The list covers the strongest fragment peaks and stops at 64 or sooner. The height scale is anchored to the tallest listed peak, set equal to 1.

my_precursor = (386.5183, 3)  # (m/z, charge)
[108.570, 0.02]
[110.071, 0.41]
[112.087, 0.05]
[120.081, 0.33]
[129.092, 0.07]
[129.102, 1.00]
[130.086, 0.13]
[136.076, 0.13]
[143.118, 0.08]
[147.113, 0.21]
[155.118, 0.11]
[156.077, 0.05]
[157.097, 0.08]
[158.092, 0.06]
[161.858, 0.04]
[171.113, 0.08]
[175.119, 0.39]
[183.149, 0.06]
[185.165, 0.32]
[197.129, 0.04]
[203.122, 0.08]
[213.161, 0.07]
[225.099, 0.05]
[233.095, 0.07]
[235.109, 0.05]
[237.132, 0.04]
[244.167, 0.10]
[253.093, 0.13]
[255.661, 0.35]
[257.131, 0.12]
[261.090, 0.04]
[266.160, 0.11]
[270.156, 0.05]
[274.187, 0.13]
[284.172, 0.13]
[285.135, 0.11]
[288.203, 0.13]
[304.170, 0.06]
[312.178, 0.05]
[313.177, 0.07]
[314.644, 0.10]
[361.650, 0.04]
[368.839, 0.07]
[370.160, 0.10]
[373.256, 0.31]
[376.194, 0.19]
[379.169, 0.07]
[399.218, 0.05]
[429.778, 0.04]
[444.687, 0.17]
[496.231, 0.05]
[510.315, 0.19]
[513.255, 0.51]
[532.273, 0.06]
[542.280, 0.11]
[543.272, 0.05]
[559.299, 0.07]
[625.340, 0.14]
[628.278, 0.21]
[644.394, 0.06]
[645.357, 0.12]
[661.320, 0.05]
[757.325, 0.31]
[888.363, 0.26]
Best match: LGVMEDHSNR - confident
Modifications: none
Precursor error: +3.1 ppm
Share of listed intensity explained: 35%
Backbone bonds with an ion: 7 of 9
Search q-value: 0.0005
Measured neutral mass: 1156.533 Da
Order not shown by the fragments: L1-G2, S8-N9
Peaks accounted for: y1 = 175.119; y3 = 376.194; y4 = 513.255; y4 2+ = 257.131; y5 = 628.278; y5 2+ = 314.644; y6 = 757.325; y6 2+ = 379.169; y7 = 888.363; y7 2+ = 444.687; b2 = 171.113; y1-NH3 = 158.092; y4-NH3 = 496.231; y6-H2O 2+ = 370.160; a2 = 143.118; immonium H = 110.071; immonium R-NH3 = 112.087

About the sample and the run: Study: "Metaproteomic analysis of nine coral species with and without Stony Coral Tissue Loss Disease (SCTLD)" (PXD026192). The proteins underwent trypsin digestion. Recorded on Orbitrap Fusion Lumos.